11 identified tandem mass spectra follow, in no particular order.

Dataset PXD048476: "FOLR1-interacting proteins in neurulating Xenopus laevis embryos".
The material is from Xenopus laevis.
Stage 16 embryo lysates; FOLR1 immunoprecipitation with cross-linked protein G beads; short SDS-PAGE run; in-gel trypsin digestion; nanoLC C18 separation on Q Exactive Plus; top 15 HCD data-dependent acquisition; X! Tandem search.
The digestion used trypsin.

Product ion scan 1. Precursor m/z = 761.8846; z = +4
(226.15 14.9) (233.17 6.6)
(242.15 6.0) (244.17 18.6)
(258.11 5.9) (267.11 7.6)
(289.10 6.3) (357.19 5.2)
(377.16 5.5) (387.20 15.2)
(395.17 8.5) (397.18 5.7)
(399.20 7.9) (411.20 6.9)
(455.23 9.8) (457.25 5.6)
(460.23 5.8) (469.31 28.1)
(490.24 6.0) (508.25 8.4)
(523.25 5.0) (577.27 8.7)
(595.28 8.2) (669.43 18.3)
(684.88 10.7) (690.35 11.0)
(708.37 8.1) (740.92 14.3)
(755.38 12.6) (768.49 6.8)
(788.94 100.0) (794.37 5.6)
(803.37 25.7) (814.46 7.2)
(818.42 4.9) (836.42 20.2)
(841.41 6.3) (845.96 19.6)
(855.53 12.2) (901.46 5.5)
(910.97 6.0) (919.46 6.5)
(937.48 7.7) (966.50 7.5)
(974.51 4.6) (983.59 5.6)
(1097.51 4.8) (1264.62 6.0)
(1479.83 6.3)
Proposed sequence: EHQLSLQTC[Carbamidomethyl]QENPPAQEAQSVSIPKPK
Certainty: 99%
Modified residues: carbamidomethylation on C9; Precursor mass error: +2.0 ppm
Peak identities: 244.17 = y2+, 469.31 = y4+, 669.43 = y6+, 768.49 = y7+, 855.53 = y8+, 983.59 = y9+, 1479.83 = y14+, 788.94 = y15++, 845.96 = y16++, 974.51 = y18++, 267.11 = b2+, 395.17 = b3+, 508.25 = b4+, 595.28 = b5+, 708.37 = b6+, 836.42 = b7+, 937.48 = b8+, 1097.51 = b9+, 226.15 = y2-H2O+, 377.16 = b3-H2O+, 490.24 = b4-H2O+, 577.27 = b5-H2O+, 690.35 = b6-H2O+, 818.42 = b7-H2O+, 919.46 = b8-H2O+, 460.23 = b8-H2O++, 242.15 = internal-QL, 258.11 = internal-QE, 289.10 = internal-C[Carbamidomethyl]Q, 523.25 = internal-PPAQE

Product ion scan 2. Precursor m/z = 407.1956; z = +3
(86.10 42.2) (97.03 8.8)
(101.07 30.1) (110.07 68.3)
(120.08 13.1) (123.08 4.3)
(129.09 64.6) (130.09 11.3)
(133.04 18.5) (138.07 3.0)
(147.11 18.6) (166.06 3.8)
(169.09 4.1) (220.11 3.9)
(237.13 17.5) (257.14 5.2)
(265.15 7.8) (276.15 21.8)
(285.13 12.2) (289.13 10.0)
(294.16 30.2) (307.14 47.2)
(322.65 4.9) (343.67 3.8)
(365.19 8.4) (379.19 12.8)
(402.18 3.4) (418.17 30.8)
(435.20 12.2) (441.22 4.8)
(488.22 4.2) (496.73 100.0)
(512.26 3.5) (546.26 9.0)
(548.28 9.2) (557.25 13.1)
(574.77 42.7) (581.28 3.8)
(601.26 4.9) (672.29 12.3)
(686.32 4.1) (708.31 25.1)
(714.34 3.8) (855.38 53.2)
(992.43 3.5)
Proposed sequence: AGVHFC[Carbamidomethyl]IQC[Carbamidomethyl]K
Certainty: 99%
Modified residues: carbamidomethylation on C6 and carbamidomethylation on C9; Precursor mass error: +1.0 ppm
Peak identities: 147.11 = y1+, 307.14 = y2+, 435.20 = y3+, 548.28 = y4+, 708.31 = y5+, 855.38 = y6+, 992.43 = y7+, 496.73 = y7++, 546.26 = y8++, 574.77 = y9++, 365.19 = b4+, 512.26 = b5+, 672.29 = b6+, 130.09 = y1-NH3+, 289.13 = y2-H2O+, 418.17 = y3-NH3+, 488.22 = y7-NH3++, 237.13 = internal-VH, 257.14 = internal-HF-CO, 285.13 = internal-HF, 294.16 = internal-GVH, 402.18 = internal-C[Carbamidomethyl]IQ, 441.22 = internal-GVHF, 86.10 = immonium L/I, 110.07 = immonium H, 120.08 = immonium F, 133.04 = immonium C(cam)

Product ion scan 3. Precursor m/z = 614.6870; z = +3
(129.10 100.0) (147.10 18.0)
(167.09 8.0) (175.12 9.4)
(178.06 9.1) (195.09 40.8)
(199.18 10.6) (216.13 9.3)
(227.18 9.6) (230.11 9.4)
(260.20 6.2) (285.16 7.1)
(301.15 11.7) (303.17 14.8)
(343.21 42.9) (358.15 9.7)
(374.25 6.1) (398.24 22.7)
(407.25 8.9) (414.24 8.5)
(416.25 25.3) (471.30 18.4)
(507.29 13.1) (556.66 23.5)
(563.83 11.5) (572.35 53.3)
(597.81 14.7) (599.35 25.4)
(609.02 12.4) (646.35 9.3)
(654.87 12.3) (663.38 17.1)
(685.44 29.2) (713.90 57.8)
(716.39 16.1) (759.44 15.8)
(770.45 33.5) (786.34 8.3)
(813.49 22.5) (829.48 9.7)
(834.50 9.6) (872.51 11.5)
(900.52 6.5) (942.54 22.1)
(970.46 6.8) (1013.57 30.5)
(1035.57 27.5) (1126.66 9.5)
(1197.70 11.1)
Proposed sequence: SSKLTQALAEQLTKPAR
Certainty: 99%
Modified residues: none; Precursor mass error: +1.1 ppm
Peak identities: 175.12 = y1+, 343.21 = y3+, 471.30 = y4+, 572.35 = y5+, 685.44 = y6+, 813.49 = y7+, 407.25 = y7++, 942.54 = y8+, 1013.57 = y9+, 507.29 = y9++, 1126.66 = y10+, 563.83 = y10++, 1197.70 = y11+, 599.35 = y11++, 663.38 = y12++, 713.90 = y13++, 770.45 = y14++, 834.50 = y15++, 556.66 = y15+++, 303.17 = b3+, 416.25 = b4+, 716.39 = b7+, 829.48 = b8+, 900.52 = b9+, 654.87 = y12-NH3++, 285.16 = b3-H2O+, 398.24 = b4-H2O+, 609.02 = precursor-NH3+++, 216.13 = internal-SK, 230.11 = internal-TQ, 301.15 = internal-TQA, 414.24 = internal-LTQA

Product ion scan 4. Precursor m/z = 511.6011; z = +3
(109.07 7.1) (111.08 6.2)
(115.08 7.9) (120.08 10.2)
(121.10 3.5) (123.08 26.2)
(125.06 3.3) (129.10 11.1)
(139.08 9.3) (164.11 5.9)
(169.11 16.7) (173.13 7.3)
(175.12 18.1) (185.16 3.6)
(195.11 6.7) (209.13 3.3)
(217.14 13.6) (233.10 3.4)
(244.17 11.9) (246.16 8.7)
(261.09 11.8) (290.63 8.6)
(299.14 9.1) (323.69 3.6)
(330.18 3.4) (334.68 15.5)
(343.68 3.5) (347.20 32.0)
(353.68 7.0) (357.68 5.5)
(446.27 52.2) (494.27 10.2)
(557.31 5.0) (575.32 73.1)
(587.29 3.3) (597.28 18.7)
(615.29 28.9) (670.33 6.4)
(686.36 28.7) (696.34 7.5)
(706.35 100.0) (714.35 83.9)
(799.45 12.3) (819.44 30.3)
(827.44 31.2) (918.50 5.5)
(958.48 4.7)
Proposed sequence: GRDQGTVIMEVTAR
Certainty: 99%
Modified residues: none; Precursor mass error: +2.5 ppm
Peak identities: 175.12 = y1+, 246.16 = y2+, 347.20 = y3+, 446.27 = y4+, 575.32 = y5+, 706.35 = y6+, 353.68 = y6++, 819.44 = y7+, 918.50 = y8+, 615.29 = b6+, 714.35 = b7+, 357.68 = b7++, 827.44 = b8+, 958.48 = b9+, 330.18 = y3-NH3+, 557.31 = y5-H2O+, 597.28 = b6-H2O+, 299.14 = b6-H2O++, 696.34 = b7-H2O+, 587.29 = a6+, 686.36 = a7+, 799.45 = a8+, 233.10 = internal-ME-CO, 261.09 = internal-ME

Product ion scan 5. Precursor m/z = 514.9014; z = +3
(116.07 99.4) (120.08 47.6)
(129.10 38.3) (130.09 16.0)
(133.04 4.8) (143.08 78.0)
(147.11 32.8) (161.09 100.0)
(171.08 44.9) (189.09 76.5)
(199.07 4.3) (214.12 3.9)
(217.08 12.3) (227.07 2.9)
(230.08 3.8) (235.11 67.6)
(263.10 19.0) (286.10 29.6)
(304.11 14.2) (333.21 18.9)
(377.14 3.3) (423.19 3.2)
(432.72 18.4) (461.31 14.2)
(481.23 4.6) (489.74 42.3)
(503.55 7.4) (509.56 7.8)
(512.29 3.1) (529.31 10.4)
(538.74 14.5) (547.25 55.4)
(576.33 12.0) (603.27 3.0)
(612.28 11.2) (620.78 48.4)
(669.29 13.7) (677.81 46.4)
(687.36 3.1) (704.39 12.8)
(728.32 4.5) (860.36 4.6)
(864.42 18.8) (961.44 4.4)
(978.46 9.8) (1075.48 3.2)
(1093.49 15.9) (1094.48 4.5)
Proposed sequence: STDFNNC[Carbamidomethyl]QDKVSK
Certainty: 99%
Modified residues: carbamidomethylation on C7; Precursor mass error: +2.8 ppm
Peak identities: 147.11 = y1+, 333.21 = y3+, 461.31 = y4+, 576.33 = y5+, 704.39 = y6+, 864.42 = y7+, 432.72 = y7++, 978.46 = y8+, 489.74 = y8++, 677.81 = y11++, 728.32 = y12++, 189.09 = b2+, 304.11 = b3+, 129.10 = y1-H2O+, 130.09 = y1-NH3+, 687.36 = y6-NH3+, 961.44 = y8-NH3+, 481.23 = y8-NH3++, 1075.48 = y9-NH3+, 669.29 = y11-NH3++, 171.08 = b2-H2O+, 286.10 = b3-H2O+, 161.09 = a2+, 199.07 = internal-TD-H2O, 217.08 = internal-TD, 235.11 = internal-DF-CO, 263.10 = internal-DF, 377.14 = internal-DFN, 120.08 = immonium F, 133.04 = immonium C(cam)

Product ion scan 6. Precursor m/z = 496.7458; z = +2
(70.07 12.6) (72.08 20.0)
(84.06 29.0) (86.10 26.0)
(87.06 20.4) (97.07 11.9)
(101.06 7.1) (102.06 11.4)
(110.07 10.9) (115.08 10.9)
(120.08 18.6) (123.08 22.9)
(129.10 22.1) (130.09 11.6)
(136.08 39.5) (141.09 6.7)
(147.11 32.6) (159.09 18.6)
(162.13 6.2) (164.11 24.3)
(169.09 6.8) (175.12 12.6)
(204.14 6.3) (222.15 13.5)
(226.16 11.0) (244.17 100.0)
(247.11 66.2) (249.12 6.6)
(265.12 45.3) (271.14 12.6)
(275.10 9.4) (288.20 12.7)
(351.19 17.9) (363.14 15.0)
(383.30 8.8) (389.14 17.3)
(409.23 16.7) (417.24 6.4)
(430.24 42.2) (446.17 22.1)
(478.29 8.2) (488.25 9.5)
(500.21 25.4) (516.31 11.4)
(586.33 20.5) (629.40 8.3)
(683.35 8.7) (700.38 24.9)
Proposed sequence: EYNGVWPK
Certainty: 98%
Modified residues: none; Precursor mass error: +0.7 ppm
Peak identities: 147.11 = y1+, 244.17 = y2+, 430.24 = y3+, 586.33 = y5+, 700.38 = y6+, 129.10 = y1-H2O+, 130.09 = y1-NH3+, 226.16 = y2-H2O+, 683.35 = y6-NH3+, 275.10 = b2-H2O+, 389.14 = b3-H2O+, 446.17 = b4-H2O+, 102.06 = a1+, 265.12 = a2+, 271.14 = internal-NGV, 70.07 = immonium P, 72.08 = immonium V, 87.06 = immonium N, 136.08 = immonium Y, 159.09 = immonium W

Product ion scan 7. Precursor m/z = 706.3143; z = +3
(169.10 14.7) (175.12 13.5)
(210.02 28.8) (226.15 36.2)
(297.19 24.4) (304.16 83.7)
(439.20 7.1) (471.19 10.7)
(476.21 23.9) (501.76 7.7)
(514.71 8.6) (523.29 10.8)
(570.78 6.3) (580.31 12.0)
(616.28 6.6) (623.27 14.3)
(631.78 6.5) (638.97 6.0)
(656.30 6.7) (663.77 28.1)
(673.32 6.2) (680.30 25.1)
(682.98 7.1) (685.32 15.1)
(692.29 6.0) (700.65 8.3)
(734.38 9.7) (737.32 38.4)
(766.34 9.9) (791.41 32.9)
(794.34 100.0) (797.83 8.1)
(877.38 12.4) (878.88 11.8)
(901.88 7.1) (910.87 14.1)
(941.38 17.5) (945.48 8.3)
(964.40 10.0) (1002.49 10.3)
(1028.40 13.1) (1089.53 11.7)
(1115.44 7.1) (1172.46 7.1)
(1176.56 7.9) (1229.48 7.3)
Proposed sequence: APKPEGPGGPGGSSM[Oxidation]GGGFGDER
Certainty: 99%
Modified residues: oxidation on M15; Precursor mass error: -3.3 ppm
Peak identities: 175.12 = y1+, 304.16 = y2+, 476.21 = y4+, 623.27 = y5+, 680.30 = y6+, 737.32 = y7+, 794.34 = y8+, 941.38 = y9+, 471.19 = y9++, 1028.40 = y10+, 514.71 = y10++, 1115.44 = y11+, 1172.46 = y12+, 1229.48 = y13+, 663.77 = y14++, 692.29 = y15++, 797.83 = y18++, 910.87 = y20++, 169.10 = b2+, 297.19 = b3+, 523.29 = b5+, 580.31 = b6+, 734.38 = b8+, 791.41 = b9+, 945.48 = b11+, 1002.49 = b12+, 501.76 = b12++, 1089.53 = b13+, 1176.56 = b14+, 877.38 = y9-CH4SO+, 439.20 = y9-CH4SO++, 631.78 = y14-CH4SO++, 878.88 = y20-CH4SO++, 901.88 = y20-H2O++, 700.65 = precursor-NH3+++, 226.15 = internal-PK

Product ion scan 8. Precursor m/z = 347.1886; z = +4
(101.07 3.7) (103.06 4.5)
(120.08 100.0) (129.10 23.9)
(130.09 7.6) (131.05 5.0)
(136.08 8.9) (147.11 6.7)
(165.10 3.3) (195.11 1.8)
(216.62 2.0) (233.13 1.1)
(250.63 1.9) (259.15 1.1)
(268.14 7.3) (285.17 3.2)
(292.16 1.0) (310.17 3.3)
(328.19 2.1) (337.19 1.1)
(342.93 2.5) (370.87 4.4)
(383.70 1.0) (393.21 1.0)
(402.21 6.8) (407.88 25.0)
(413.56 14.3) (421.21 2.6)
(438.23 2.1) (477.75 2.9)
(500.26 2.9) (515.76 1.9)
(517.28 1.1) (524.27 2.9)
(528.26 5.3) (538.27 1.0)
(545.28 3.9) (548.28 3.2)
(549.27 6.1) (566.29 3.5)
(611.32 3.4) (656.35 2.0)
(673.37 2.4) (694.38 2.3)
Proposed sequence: FQRPYKQQYK
Certainty: 99%
Modified residues: none; Precursor mass error: +0.1 ppm
Peak identities: 147.11 = y1+, 310.17 = y2+, 438.23 = y3+, 566.29 = y4+, 694.38 = y5+, 477.75 = y7++, 370.87 = y8+++, 413.56 = y9+++, 216.62 = b3++, 129.10 = y1-H2O+, 130.09 = y1-NH3+, 292.16 = y2-H2O+, 421.21 = y3-NH3+, 548.28 = y4-H2O+, 549.27 = y4-NH3+, 402.21 = b6-NH3++, 611.32 = b9-H2O++, 342.93 = precursor-NH3++++, 285.17 = internal-QR, 545.28 = internal-QRPY, 101.07 = immonium Q, 120.08 = immonium F, 136.08 = immonium Y

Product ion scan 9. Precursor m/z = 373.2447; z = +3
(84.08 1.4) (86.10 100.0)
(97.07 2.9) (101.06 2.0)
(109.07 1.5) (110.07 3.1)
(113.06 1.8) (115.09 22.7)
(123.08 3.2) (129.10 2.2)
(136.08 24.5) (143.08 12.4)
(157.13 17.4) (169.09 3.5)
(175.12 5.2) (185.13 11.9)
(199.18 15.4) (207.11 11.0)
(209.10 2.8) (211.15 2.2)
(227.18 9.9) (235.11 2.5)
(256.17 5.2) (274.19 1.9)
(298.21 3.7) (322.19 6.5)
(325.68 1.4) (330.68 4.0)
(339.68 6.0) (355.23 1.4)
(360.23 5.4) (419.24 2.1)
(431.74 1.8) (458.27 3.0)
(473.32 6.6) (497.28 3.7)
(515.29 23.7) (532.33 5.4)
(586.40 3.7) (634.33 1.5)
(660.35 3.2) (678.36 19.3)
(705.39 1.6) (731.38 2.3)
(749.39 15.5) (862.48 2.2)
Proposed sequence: HAIPIIIGKR
Certainty: 99%
Modified residues: none; Precursor mass error: -0.8 ppm
Peak identities: 175.12 = y1+, 360.23 = y3+, 473.32 = y4+, 586.40 = y5+, 209.10 = b2+, 322.19 = b3+, 419.24 = b4+, 532.33 = b5+, 84.08 = immonium K-NH3, 86.10 = immonium L/I, 110.07 = immonium H

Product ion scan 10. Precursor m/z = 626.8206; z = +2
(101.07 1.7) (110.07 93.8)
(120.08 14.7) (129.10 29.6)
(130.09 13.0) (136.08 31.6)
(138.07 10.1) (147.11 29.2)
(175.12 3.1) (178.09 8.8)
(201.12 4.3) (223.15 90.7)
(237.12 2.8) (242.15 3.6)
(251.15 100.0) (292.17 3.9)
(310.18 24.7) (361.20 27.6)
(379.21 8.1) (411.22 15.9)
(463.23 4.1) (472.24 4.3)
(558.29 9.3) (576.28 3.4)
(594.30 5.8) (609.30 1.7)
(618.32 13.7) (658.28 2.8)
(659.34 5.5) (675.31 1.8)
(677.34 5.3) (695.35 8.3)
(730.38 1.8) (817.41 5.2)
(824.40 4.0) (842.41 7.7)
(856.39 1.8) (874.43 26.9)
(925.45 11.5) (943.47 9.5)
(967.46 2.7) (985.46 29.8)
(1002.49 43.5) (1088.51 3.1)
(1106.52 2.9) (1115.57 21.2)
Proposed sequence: HLQGSATFTYK
Certainty: 99%
Modified residues: none; Precursor mass error: +1.5 ppm
Peak identities: 147.11 = y1+, 310.18 = y2+, 411.22 = y3+, 558.29 = y4+, 659.34 = y5+, 730.38 = y6+, 817.41 = y7+, 874.43 = y8+, 1002.49 = y9+, 1115.57 = y10+, 251.15 = b2+, 379.21 = b3+, 594.30 = b6+, 695.35 = b7+, 842.41 = b8+, 943.47 = b9+, 472.24 = b9++, 1106.52 = b10+, 129.10 = y1-H2O+, 130.09 = y1-NH3+, 292.17 = y2-H2O+, 985.46 = y9-NH3+, 361.20 = b3-H2O+, 576.28 = b6-H2O+, 677.34 = b7-H2O+, 824.40 = b8-H2O+, 925.45 = b9-H2O+, 463.23 = b9-H2O++, 1088.51 = b10-H2O+, 223.15 = a2+, 618.32 = precursor-NH3++, 242.15 = internal-LQ, 101.07 = immonium Q, 110.07 = immonium H, 120.08 = immonium F, 136.08 = immonium Y

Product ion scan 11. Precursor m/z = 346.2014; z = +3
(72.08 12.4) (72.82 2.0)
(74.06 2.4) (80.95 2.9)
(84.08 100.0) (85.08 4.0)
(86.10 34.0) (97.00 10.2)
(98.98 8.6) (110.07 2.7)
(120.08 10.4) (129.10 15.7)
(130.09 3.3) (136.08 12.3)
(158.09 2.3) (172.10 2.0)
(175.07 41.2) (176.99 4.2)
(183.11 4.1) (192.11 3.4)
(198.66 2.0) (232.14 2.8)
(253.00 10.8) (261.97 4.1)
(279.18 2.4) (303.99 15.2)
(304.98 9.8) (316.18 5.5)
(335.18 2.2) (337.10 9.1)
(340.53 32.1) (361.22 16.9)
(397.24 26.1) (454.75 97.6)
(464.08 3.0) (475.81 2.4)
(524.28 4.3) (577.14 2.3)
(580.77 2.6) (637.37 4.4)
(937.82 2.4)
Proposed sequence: KDRLYSVR
Certainty: 99%
Modified residues: none; Precursor mass error: -0.2 ppm
Peak identities: 361.22 = y3+, 524.28 = y4+, 637.37 = y5+, 397.24 = y6++, 454.75 = y7++, 158.09 = y1-NH3+, 192.11 = b3-NH3++, 340.53 = precursor-NH3+++, 72.08 = immonium V, 84.08 = immonium K-NH3, 86.10 = immonium L/I, 136.08 = immonium Y, 85.08 = immonium K-NH3 M+1